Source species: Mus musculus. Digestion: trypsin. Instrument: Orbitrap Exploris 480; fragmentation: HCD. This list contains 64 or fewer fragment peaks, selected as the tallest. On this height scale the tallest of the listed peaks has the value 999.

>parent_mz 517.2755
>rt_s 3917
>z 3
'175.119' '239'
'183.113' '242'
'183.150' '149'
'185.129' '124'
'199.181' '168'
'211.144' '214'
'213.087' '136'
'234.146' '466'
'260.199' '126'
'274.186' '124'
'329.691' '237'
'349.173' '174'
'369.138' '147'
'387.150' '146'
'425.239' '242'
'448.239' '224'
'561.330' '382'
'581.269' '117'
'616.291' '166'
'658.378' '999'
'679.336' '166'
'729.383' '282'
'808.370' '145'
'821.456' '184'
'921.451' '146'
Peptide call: TKPDSSIYPLVDSK
Confidence: 0.99
Other possibilities: none
Modifications: none
Formula: C69H112N16O24
Monoisotopic mass: 1548.8035 Da
Error: +0.7 ppm
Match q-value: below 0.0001
Protein: Serine/arginine repetitive matrix protein 2 (Srrm2, Q8BTI8)
Position in protein: 1103-1116
Species: Mus musculus
Measured neutral mass: 1548.805 Da
Assignments:
183.15: int(PL-CO)
211.14: int(PL)
213.09: int(PD)
234.15: y2
329.69: y6(2+)
349.17: y3
387.15: int(PDSS)
425.24: int(PLVD)
448.24: y4
561.33: y5
616.29: b6
658.38: y6
729.38: b7
821.46: y7